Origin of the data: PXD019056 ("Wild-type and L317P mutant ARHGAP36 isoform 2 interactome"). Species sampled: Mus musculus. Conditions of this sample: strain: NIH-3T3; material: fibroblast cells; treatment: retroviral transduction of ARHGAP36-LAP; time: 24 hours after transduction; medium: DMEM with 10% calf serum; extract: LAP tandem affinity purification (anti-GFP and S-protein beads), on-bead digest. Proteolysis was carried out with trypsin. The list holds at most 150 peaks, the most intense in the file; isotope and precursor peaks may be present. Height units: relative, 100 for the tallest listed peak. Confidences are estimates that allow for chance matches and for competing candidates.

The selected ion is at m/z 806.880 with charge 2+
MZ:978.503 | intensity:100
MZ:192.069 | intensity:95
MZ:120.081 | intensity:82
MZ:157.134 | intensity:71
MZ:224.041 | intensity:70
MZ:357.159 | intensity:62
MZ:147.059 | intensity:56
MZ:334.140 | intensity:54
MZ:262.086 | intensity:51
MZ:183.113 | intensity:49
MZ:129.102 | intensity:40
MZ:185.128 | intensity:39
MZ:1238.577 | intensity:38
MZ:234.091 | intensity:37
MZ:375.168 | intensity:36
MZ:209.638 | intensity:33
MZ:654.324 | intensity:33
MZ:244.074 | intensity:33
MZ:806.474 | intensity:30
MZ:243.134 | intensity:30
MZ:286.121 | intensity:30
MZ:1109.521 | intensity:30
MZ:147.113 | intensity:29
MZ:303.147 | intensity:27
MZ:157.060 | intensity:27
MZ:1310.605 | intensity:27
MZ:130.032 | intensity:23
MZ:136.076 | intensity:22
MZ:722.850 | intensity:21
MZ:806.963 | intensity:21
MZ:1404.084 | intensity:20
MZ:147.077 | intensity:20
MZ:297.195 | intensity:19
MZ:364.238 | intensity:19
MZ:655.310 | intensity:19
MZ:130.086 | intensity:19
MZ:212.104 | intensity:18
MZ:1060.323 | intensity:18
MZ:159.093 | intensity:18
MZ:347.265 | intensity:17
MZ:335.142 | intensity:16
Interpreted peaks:
y1-H2O+	129.102
y1-NH3+	130.086
imm Y	136.076
a1+	147.059
y1+	147.113
imm W	159.093
a2+	234.091
b2-H2O+	244.074
b2+	262.086
b3-H2O+	357.159
b3+	375.168
y5+	654.324
y8+	978.503
y10+	1238.577
Candidate sequences: {"C(+71.04)SIEMPNISYAWK": "90%"}
Modified residues: propionamide on C1; Molecular formula: C72H109N17O21S2; Explained intensity: 38%; Backbone bonds with an ion: 5 of 12; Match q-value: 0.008; Neutral mass: 1611.745 Da; Residues whose order the peaks leave open: C1-S2, E4-M5, P6-I8, S9-W12